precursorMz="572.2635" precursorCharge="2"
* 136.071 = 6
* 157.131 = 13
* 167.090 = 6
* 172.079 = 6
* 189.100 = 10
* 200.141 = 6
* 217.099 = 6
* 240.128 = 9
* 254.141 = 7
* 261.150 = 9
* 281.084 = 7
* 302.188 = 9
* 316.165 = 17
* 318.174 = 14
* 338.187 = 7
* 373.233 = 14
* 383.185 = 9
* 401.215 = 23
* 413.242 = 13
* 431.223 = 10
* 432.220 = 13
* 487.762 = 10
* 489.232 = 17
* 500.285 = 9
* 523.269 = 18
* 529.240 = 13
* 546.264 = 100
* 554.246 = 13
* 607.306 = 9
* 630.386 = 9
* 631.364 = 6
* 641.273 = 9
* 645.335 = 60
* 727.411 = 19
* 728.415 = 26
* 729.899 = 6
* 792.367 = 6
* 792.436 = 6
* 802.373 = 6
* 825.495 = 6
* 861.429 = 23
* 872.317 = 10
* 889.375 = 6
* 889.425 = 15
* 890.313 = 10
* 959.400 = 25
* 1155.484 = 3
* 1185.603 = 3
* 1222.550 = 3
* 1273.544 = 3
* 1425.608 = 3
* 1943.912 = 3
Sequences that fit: {"ALS(ph)FVGGNGGGK": 0.99}
Theoretical neutral mass: 1142.5121 Da | Precursor error: +0.3 ppm | Intensity explained: 49% | Residues whose order the peaks leave open: A1-L2, S3-F4, G9-K12
Fragment matches:
a2+ 157.131
y4+ 318.174
b4-H3PO4+ 401.215
y10-H3PO4++ 431.223
y5+ 432.220
y11-H3PO4++ 487.762
b5-H3PO4+ 500.285
parent-H3PO4++ 523.269
y7-NH3+ 529.240
y7+ 546.264
y8+ 645.335
y10-H3PO4+ 861.429
y10+ 959.400

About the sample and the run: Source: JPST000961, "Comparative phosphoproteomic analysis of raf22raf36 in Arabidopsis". The sample analysed here came from Arabidopsis thaliana. Peptides were generated by digestion with trypsin. The data come from TripleTOF 5600.